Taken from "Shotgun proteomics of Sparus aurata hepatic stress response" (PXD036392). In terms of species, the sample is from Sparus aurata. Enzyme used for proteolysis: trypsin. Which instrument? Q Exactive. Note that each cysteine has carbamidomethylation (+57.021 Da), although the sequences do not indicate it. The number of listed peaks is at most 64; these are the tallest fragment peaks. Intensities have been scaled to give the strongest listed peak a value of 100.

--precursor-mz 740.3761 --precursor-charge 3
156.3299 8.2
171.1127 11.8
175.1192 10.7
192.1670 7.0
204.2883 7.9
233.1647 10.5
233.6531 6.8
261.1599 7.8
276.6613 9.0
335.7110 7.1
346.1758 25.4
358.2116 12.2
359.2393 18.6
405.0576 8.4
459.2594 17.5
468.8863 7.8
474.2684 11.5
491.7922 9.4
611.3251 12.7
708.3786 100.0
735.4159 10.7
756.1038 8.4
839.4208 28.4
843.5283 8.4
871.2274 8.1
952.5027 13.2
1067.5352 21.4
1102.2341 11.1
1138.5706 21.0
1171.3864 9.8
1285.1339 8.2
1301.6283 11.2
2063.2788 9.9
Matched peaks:
- 175.1192: y1 +R
- 359.2393: y3 +LA
- 474.2684: y4 +D
- 611.3251: y5 +H
- 708.3786: y6 +P
- 839.4208: y7 +M
- 952.5027: y8 +L
- 1067.5352: y9 +D
- 1138.5706: y10 +A
- 1301.6283: y11 +Y
- 346.1758: b3 +TPF
- 459.2594: b4 +L
- 171.1127: a2
- 233.1647: int. FL-CO
- 261.1599: int. FL
- 358.2116: int. PFL
Peptide: TPFLLSGTTYADLMPHDLAR
Estimated confidence: confident, 99%
Calculated monoisotopic mass: 2218.1092 Da | Intensity explained: 70% | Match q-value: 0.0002 | Protein: Trifunctional enzyme subunit beta, mitochondrial (HADHB, A0A671VLM2) | Residues: 61-80 | Protein's organism: Sparus aurata | Neutral mass: 2218.106 Da